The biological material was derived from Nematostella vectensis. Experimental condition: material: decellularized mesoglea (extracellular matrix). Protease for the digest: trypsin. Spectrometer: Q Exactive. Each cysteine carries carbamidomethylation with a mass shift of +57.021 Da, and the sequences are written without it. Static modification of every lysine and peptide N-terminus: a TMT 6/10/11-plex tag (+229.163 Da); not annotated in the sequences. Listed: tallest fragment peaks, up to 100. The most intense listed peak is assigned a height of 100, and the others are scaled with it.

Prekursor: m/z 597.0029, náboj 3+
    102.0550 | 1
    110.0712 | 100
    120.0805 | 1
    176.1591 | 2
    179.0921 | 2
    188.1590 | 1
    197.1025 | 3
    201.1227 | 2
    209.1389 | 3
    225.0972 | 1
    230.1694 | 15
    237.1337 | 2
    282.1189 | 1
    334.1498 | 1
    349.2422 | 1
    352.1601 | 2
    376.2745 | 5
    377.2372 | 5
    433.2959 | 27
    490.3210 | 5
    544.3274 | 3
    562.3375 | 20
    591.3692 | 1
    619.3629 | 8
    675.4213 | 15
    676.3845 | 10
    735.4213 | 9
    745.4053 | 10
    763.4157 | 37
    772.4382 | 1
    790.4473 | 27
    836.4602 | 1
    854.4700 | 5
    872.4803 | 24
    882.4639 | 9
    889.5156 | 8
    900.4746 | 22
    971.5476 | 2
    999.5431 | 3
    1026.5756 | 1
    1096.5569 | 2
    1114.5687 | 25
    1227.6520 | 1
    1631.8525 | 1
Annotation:
376.2745  y(1)
433.2959  y(2)
562.3375  y(3)
675.4213  y(4)
790.4473  y(5)
889.5156  y(6)
1026.5756  y(7)
377.2372  b(1)
490.3210  b(2)
619.3629  b(3)
676.3845  b(4)
763.4157  b(5)
900.4746  b(6)
999.5431  b(7)
1114.5687  b(8)
1227.6520  b(9)
544.3274  y(3)-H2O
772.4382  y(5)-H2O
745.4053  b(5)-H2O
882.4639  b(6)-H2O
1096.5569  b(8)-H2O
349.2422  a(1)
591.3692  a(3)
735.4213  a(5)
872.4803  a(6)
971.5476  a(7)
197.1025  int. SH-CO
209.1389  int. HV-CO
225.0972  int. SH
237.1337  int. HV
282.1189  int. GSH
352.1601  int. HVD
102.0550  Imm-E
110.0712  Imm-H
120.0805  Imm-F
230.1694  tag ion
Best candidate: FLEGSHVDLEGK (0.99)
PTMs: only the fixed ones
Formula: C75[13C]8H131N17[15N]2O24
Monoisotopic mass: 1787.9823 Da
Explained intensity: 96%
Backbone bonds with an ion: 11 of 11
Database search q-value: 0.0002
From protein: Uncharacterized protein (NEMVEDRAFT_v1g248334, A7T0D2)
Location: 103-114
Protein's organism: Nematostella vectensis
Precursor neutral mass: 1787.987 Da
Order not shown by the fragments: none